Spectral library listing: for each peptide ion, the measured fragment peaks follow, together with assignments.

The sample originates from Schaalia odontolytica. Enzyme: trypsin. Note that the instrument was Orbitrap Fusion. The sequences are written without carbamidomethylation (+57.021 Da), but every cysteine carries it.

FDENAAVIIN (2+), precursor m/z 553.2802
1. 120.081  30 = imm(F)
2. 131.081  5
3. 132.101  7
4. 133.061  44 = y1
5. 136.075  6
6. 159.076  6
7. 167.081  4
8. 173.128  5
9. 185.164  10
10. 186.087  8
11. 199.180  14
12. 213.160  7
13. 227.175  10
14. 229.118  7 = y2-NH3
15. 229.154  4
16. 233.149  12
17. 242.095  11
18. 242.150  5 = internal AAV
19. 243.079  7
20. 246.145  23 = y2
21. 260.106  11
22. 263.102  5 = b2
23. 276.134  16
24. 277.117  20
25. 279.169  9
26. 294.144  11
27. 312.165  8
28. 331.163  5
29. 370.153  10
30. 371.138  23
31. 388.163  13
32. 430.155  6 = internal DENA
33. 448.692  5
34. 463.213  4
35. 468.208  6
36. 487.687  5
37. 495.704  6
38. 497.216  22
39. 501.194  7
40. 513.240  7
41. 527.293  19
42. 535.232  33
43. 577.227  9 = b5
44. 583.241  5
45. 600.263  11
46. 631.233  5 = b6-NH3
47. 631.246  7
48. 648.262  20 = b6
49. 702.307  8
50. 730.302  20 = b7-NH3
51. 747.330  27 = b7
52. 772.369  7
53. 840.267  47
54. 843.393  6 = b8-NH3
55. 845.324  4
56. 860.421  4 = b8
57. 904.406  6
58. 918.350  8
59. 957.345  22
60. 973.364  16
61. 991.389  79
62. 1086.466  10
63. 1104.473  100
64. 1104.500  8
Confidence in the match: 0.99

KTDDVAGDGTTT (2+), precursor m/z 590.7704
1. 120.065  23 = y1
2. 129.102  18
3. 132.101  6
4. 133.042  13
5. 136.075  9
6. 147.076  8
7. 159.076  9
8. 173.128  5
9. 179.048  9
10. 182.080  6
11. 185.092  25
12. 197.128  7
13. 201.123  28
14. 203.102  34 = y2-H2O
15. 213.159  6
16. 215.137  6
17. 217.081  6
18. 218.059  6
19. 221.113  30 = y2
20. 229.118  18
21. 231.097  19
22. 242.149  11
23. 243.133  16
24. 246.127  17
25. 274.120  7
26. 278.116  11
27. 280.096  16
28. 286.139  6 = internal DVA
29. 312.154  14
30. 314.207  22
31. 328.112  16
32. 330.165  10
33. 346.124  17
34. 349.153  55
35. 373.188  8
36. 379.164  14
37. 385.153  18
38. 389.148  18
39. 402.179  11
40. 427.301  10
41. 429.172  7
42. 441.197  21
43. 459.200  11
44. 460.192  7
45. 541.264  6 = b5-H2O
46. 559.270  13
47. 559.274  10 = b5
48. 572.286  61
49. 573.270  11
50. 630.310  21 = b6
51. 687.333  9 = b7
52. 701.323  8
53. 802.356  40 = b8
54. 859.369  7
55. 859.381  19 = b9
56. 924.412  6
57. 942.416  100 = b10-H2O
58. 960.422  52 = b10
59. 1025.457  10
60. 1043.444  47
61. 1043.474  8 = b11-H2O
62. 1061.475  10 = b11
63. 1126.496  14
64. 1144.509  69
Confidence in the match: 0.99

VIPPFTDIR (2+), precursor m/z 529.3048
1. 185.165  7 = a2
2. 213.159  2 = b2
3. 229.154  12
4. 288.202  22 = y2
5. 461.202  4 = internal PFTD
6. 504.276  3 = y4
7. 543.342  2
8. 558.255  24 = internal PPFTD
9. 651.345  7 = y5
10. 730.393  2 = y6-H2O
11. 748.398  45 = y6
12. 828.430  2 = y7-NH3
13. 845.450  100 = y7
Confidence in the match: 0.85
Competing matches: VIPPFTDLR (prob. 0.15)

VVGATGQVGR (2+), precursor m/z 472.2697
1. 132.102  4
2. 147.112  1
3. 157.133  5
4. 159.076  2 = internal TG
5. 171.113  2
6. 171.149  18 = a2
7. 175.119  2 = y1
8. 182.129  2
9. 183.113  3
10. 185.128  4
11. 187.071  3
12. 199.144  8 = b2
13. 200.139  2 = internal QV-CO
14. 201.123  2
15. 203.139  2
16. 214.155  2
17. 228.134  4 = internal QV
18. 232.140  2 = y2
19. 242.150  3
20. 243.133  2
21. 246.156  3
22. 256.165  5 = b3
23. 258.108  3
24. 300.155  2
25. 313.187  2
26. 313.223  2
27. 331.208  1 = y3
28. 341.217  2
29. 371.192  6
30. 373.218  3
31. 375.198  3
32. 442.230  3
33. 453.208  1
34. 454.301  2
35. 461.235  2
36. 474.267  3
37. 484.274  2
38. 516.288  11 = y5
39. 532.272  4
40. 545.304  5
41. 555.313  2
42. 558.345  1
43. 614.388  2
44. 617.335  19 = y6
45. 629.336  7
46. 630.354  4
47. 645.357  5
48. 659.345  1
49. 666.319  2
50. 688.373  7 = y7
51. 699.341  3
52. 716.367  17
53. 727.385  7 = y8-H2O
54. 728.375  4 = y8-NH3
55. 741.376  2
56. 744.403  2
57. 745.395  100 = y8
58. 758.377  13
59. 800.446  1
60. 815.439  2
61. 826.451  2 = y9-H2O
62. 844.462  11 = y9
63. 854.450  1
64. 925.489  13
Confidence in the match: 0.99